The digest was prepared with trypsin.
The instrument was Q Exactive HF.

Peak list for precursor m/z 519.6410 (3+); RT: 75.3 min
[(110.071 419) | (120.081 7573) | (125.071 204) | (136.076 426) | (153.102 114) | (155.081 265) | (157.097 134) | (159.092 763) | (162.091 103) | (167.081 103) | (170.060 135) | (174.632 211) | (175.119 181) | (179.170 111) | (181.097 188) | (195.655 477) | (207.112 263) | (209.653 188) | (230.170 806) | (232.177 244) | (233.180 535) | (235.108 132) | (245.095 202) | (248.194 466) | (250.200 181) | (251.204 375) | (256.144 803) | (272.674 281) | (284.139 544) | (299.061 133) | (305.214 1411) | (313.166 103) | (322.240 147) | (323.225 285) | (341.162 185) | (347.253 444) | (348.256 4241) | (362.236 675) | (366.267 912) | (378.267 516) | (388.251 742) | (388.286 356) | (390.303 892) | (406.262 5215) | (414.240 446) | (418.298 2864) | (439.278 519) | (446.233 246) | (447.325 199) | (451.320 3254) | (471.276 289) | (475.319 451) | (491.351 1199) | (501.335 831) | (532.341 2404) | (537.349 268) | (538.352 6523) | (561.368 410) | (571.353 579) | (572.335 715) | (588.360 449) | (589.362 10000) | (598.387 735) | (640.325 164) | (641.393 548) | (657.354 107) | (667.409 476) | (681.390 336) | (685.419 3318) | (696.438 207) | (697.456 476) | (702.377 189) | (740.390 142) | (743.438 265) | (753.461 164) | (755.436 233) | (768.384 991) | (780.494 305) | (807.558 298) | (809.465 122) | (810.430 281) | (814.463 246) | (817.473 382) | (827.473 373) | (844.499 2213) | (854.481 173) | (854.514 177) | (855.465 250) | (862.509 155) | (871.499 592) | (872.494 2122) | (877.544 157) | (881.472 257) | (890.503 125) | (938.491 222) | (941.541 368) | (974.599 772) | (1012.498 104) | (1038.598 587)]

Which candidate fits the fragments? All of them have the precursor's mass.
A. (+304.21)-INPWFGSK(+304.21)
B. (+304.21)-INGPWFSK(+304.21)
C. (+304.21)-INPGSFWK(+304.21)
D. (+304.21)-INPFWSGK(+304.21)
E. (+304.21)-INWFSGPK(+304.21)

B

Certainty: 99%
Annotation: y(1) (451.320) | y(2) (538.352) | y(3) (685.419) | y(4) (871.499) | b(1) (418.298) | b(2) (532.341) | b(3) (589.362) | b(5) (872.494) | y(3)-H2O (667.409) | b(3)-H2O (571.353) | b(3)-NH3 (572.335) | b(5)-H2O (854.481) | b(5)-NH3 (855.465) | a(1) (390.303) | a(3) (561.368) | a(5) (844.499) | GP internal (155.081) | FS-CO internal (207.112) | FS internal (235.108) | PW-CO internal (256.144) | PW internal (284.139) | GPW internal (341.162) | immonium F (120.081) | immonium W (159.092) | tag ion (305.214)